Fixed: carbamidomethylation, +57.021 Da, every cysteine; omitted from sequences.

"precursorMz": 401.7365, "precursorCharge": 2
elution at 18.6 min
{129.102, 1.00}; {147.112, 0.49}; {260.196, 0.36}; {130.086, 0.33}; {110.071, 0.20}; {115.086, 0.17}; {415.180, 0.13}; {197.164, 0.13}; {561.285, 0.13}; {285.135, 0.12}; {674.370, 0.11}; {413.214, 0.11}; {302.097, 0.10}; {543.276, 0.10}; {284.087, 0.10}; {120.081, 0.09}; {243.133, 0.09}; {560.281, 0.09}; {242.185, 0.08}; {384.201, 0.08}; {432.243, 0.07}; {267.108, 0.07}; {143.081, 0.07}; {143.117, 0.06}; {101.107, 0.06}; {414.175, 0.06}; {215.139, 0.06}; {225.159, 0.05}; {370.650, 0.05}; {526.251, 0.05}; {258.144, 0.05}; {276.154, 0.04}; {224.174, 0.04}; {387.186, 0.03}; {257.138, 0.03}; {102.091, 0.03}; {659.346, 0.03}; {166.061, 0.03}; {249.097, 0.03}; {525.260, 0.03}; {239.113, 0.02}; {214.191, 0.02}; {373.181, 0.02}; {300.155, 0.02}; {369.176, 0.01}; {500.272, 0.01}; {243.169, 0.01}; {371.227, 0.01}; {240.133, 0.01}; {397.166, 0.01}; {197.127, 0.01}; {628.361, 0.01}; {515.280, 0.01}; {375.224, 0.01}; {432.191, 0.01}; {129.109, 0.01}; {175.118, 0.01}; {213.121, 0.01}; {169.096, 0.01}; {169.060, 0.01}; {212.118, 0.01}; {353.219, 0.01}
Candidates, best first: {"KLEGDLK": "tentative", "KLEGDIK": "speculative", "KIEGDLK": "speculative"}
Observed mass: 801.458 Da
Assigned peaks (first sequence): a1 at 101.107, y1-H2O at 129.102, y1-NH3 at 130.086, y1 at 147.112, a2 at 214.191, b2-H2O at 224.174, b2-NH3 at 225.159, b2 at 242.185, y2-NH3 at 243.169, y2 at 260.196, int. EGD-H2O at 284.087, int. LEG at 300.155, int. EGD at 302.097, b3-H2O at 353.219, b3 at 371.227, y3 at 375.224, int. LEGD at 415.180, y4 at 432.243, a5 at 515.280, b5-H2O at 525.260, b5-NH3 at 526.251, b5 at 543.276, y5 at 561.285, y6 at 674.370

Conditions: Species: Homo sapiens. Sample conditions: material: normal palmar fascia explant tissue; clinical group: normal (carpal tunnel surgery control). Enzyme: trypsin. Source instrument: Q Exactive.